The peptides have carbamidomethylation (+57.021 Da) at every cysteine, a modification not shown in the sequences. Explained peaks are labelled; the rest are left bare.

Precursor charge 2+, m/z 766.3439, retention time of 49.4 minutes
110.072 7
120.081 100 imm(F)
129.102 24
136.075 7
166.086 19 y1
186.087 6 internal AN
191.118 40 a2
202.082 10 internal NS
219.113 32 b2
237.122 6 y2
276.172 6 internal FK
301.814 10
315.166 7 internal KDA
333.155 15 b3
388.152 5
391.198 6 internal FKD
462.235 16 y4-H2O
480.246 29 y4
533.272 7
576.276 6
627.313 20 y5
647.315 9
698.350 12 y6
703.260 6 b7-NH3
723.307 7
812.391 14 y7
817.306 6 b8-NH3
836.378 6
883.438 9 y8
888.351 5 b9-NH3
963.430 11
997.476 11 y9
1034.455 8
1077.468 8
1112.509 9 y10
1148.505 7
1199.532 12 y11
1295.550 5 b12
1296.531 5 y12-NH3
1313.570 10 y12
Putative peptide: FANSDNANAFKDAF 99%
PTMs: none
Monoisotopic mass: 1530.6739 Da
Mass error: -0.4 ppm
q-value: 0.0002
Protein match: RanBD1 domain-containing protein (SMACR_01879, A0A8S8ZYP0)
Species: Sordaria macrospora
Observed mass: 1530.673 Da
Specificity: one end was not made by the enzyme

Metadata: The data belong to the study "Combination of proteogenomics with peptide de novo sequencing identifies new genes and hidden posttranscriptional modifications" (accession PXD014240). Organism(s): Sordaria macrospora. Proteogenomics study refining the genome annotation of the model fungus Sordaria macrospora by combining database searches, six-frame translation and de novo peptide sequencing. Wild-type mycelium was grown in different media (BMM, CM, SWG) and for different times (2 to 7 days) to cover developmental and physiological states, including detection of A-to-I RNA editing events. Recorded for this sample: strain: R19027 (wild type); genotype: wild type; genome: PRJNA391581; material: mycelium; time: 7 days; medium: BMM liquid medium; method: trypsin digestion, pH 8. The peptides come from proteins digested with trypsin.